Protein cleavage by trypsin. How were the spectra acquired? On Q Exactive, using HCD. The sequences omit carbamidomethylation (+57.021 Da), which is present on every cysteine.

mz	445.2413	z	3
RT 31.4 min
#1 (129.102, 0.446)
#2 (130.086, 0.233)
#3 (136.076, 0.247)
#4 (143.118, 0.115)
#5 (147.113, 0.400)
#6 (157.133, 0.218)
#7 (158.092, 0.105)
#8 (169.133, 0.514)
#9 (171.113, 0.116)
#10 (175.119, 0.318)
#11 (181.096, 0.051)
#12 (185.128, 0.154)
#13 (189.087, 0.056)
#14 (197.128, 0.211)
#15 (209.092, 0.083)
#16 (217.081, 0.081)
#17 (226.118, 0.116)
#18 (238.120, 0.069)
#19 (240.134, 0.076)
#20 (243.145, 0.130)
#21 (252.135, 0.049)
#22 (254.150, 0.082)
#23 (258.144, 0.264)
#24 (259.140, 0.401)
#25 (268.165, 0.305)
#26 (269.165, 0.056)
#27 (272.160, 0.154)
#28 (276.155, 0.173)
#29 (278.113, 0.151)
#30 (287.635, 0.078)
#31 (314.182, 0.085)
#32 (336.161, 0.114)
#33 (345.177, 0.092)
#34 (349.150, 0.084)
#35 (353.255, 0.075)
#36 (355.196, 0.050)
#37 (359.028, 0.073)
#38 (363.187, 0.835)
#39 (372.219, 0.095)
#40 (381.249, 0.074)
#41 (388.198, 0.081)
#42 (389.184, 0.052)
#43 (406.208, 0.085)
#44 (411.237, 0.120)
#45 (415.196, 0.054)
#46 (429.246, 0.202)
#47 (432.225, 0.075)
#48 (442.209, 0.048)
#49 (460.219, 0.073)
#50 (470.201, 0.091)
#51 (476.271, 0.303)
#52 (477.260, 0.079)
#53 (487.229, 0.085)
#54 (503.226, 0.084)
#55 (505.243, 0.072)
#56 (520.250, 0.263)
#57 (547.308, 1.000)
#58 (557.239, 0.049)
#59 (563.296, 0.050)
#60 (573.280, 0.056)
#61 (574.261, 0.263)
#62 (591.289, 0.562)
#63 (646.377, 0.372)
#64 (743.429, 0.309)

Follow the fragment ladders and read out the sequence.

Neutral precursor mass: 1332.702 Da, from m/z 445.2413 at charge 3+.

y ions in order from the C-terminus, measured from water plus a proton (19.018):
y1 147.113: +128.095 = K
y2 276.155: +129.042 = E
y3 363.187: +87.032 = S
y4 476.271: +113.084 = L/I
y5 547.308: +71.037 = A
y6 646.377: +99.069 = V
y7 743.429: +97.052 = P
From the final y ion to the full peptide (MH+): 590.28 = a stretch that the mass alone does not identify

With a proton (1.007) as the starting point, the b ladder from the N-terminus reads:
b2 243.145: +242.138 = possibly E + L/I, or K + N
b3 406.208: +163.063 = Y
b4 520.250: +114.042 = N
b5 591.289: +71.039 = A

What the steps support is {242.138}YNAPVALSEK; they leave the rest open. L is written for L/I.

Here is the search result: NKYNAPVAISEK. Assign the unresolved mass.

- NK: calculated 242.138, observed 242.138
Calculated mass 1332.704 Da; observed 1332.702 Da.

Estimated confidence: 99%
Peak labels:
ion	m/z
y1-18	129.10
y1-17	130.09
imm. Y	136.08
int VA-28	143.12
y1	147.11
int AI-28	157.13
int PV-28	169.13
int VA	171.11
int AI	185.13
int SE-28	189.09
int PV	197.13
int SE	217.08
b2-17	226.12
b2	243.15
int AIS-18	254.15
y2-18	258.14
int APV	268.17
int AIS	272.16
y2	276.16
int YN	278.11
b5-17^2	287.64
b6-17^2	336.16
y3-18	345.18
int YNA	349.15
y3	363.19
y7^2	372.22
int PVAI	381.25
b3-18	388.20
b3-17	389.18
b3	406.21
y4	476.27
b9-18^2	477.26
b4-17	503.23
b4	520.25
y5	547.31
a5	563.30
b5-18	573.28
b5-17	574.26
b5	591.29
y6	646.38
y7	743.43